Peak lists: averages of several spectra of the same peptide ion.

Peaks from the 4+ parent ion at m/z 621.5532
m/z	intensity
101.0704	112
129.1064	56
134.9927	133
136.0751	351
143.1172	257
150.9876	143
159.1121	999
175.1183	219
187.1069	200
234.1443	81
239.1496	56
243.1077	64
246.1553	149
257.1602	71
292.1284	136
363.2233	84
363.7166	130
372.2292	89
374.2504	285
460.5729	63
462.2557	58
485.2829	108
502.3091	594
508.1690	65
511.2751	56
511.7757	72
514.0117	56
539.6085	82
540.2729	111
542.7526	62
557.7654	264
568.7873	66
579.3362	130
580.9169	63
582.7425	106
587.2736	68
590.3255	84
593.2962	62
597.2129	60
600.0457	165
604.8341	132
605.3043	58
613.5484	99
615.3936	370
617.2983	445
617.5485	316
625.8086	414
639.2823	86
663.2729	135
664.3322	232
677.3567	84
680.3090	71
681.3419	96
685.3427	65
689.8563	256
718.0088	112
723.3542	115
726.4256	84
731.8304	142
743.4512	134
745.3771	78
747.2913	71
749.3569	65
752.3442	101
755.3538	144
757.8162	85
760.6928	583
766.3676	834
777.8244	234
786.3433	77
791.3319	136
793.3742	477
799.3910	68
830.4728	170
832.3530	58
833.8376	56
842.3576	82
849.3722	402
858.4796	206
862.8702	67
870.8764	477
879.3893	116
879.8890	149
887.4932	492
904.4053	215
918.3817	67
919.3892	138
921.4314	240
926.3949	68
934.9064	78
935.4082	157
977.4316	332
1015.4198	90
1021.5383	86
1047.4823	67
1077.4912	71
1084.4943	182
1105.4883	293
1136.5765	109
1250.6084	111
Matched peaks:
175.1183 y1 +R
246.1553 y2 +A
374.2504 y3 +K
502.3091 y4 +Q
615.3936 y5 +L
743.4512 y6 +Q
372.2292 y6^2+
858.4796 y7 +D
1021.5383 y8 +Y
511.2751 y8^2+
1136.5765 y9 +D
568.7873 y9^2+
1250.6084 y10 +N
625.8086 y10^2+
689.8563 y11^2+ +K
723.3542 y17^3+
766.3676 y18^3+ +E
799.3910 y19^3+ +V
187.1069 b2 +SV
587.2736 b5 +EDR
849.3722 b7 +FD
977.4316 b8 +Q
1105.4883 b9 +Q
617.2983 b10^2+ +K
731.8304 b12^2+ +ND
870.8764 b14^2+ +YD
580.9169 b14^3+
934.9064 b15^2+ +Q
485.2829 y4-17
726.4256 y6-17
363.7166 y6-17^2+
681.3419 y11-17^2+
745.3771 y12-17^2+
832.3530 b7-17
926.3949 b15-17^2+
159.1121 a2
1077.4912 a9
257.1602 int. QK
508.1690 int. NDYD
101.0704 immonium Q
136.0751 immonium Y
511.7757 y8^2+ M+1
935.4082 b15^2+ M+1
Best candidate: SVEDRFDQQKNDYDQLQKAR, confident, 99%
Molecular formula: C104H163N33O38 | Intensity explained: 54% | Source protein: Desmoplakin (DSP, P15924) | Position in protein: 1127-1146 | Taxon: Homo sapiens

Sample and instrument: Source species: Homo sapiens. Precursor fragmentation: HCD.